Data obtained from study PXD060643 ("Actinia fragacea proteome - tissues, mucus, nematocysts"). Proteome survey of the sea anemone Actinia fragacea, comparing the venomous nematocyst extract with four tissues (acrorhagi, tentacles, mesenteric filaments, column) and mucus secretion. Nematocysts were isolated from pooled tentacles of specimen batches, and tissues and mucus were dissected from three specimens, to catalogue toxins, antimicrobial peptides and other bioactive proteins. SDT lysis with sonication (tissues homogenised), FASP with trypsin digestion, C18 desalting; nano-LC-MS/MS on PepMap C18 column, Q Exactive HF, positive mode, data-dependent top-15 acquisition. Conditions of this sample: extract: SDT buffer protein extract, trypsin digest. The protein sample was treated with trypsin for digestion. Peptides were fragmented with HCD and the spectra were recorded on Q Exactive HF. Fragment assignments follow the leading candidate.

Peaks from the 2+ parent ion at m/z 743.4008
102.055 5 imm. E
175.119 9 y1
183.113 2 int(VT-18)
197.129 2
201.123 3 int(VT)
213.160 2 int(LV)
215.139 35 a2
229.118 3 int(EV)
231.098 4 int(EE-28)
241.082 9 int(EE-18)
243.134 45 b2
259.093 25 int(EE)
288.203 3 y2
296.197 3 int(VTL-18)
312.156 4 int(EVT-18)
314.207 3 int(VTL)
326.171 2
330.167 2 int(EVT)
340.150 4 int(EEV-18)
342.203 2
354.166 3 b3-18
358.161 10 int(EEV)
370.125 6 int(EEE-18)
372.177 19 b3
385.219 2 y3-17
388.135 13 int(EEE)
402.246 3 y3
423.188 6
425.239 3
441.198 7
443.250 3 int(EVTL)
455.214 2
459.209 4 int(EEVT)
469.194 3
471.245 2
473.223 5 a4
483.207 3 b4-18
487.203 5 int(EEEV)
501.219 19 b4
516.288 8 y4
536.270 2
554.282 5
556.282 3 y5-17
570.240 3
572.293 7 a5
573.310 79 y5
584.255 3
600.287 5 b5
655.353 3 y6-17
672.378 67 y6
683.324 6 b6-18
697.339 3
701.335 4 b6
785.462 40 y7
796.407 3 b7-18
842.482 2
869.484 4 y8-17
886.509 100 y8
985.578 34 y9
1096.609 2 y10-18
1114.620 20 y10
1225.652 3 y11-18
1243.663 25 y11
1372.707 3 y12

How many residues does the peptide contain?
It has 13 residues.

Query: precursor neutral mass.
From (m/z − 1.00728) × 2 we get 1484.787 Da.

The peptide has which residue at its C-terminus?
That is arginine (R).

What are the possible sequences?
LEEEVTLVGNNLR (0.99)

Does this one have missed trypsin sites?
No, none.

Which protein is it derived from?
Tropomyosin-like (LOC116303629, A0A6P8IPS3, Actinia tenebrosa), residues 151 to 163.